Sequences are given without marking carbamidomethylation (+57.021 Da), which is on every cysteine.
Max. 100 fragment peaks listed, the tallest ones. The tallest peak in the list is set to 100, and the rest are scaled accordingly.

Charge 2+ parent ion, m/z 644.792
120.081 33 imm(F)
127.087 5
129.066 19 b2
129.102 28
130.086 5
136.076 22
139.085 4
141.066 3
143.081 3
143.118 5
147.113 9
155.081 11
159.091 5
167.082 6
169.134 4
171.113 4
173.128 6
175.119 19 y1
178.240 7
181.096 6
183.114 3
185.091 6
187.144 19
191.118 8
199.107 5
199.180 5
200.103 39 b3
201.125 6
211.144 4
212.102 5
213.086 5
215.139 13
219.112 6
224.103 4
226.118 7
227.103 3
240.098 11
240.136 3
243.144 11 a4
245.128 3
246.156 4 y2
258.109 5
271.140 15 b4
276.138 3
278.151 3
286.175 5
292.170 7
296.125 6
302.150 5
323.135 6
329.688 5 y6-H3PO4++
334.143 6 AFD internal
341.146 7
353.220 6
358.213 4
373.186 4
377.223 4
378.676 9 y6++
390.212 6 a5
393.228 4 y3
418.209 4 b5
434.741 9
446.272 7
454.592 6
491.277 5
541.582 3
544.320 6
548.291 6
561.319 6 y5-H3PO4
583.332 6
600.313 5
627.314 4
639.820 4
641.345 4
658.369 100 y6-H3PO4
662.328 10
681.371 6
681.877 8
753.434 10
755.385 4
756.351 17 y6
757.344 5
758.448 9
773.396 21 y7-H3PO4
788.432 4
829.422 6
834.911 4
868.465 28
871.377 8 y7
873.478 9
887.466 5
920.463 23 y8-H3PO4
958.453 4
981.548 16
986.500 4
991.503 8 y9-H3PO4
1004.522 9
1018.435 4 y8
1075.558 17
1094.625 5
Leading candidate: AGAAFDPVS(ph)FAR
Probability: 0.99
Alternative assignments: none close
Modifications: phosphorylation on S9
Chemical formula: C55H82N15O19P
Intensity explained: 40%
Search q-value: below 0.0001

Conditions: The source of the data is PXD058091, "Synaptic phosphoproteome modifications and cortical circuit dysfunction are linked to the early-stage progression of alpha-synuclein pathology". organism=Mus musculus. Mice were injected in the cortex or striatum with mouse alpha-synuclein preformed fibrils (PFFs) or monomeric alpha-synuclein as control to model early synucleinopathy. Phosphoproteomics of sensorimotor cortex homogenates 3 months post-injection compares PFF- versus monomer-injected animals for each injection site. Proteins were proteolysed with trypsin. Spectra were recorded on Orbitrap Fusion Lumos using HCD fragmentation.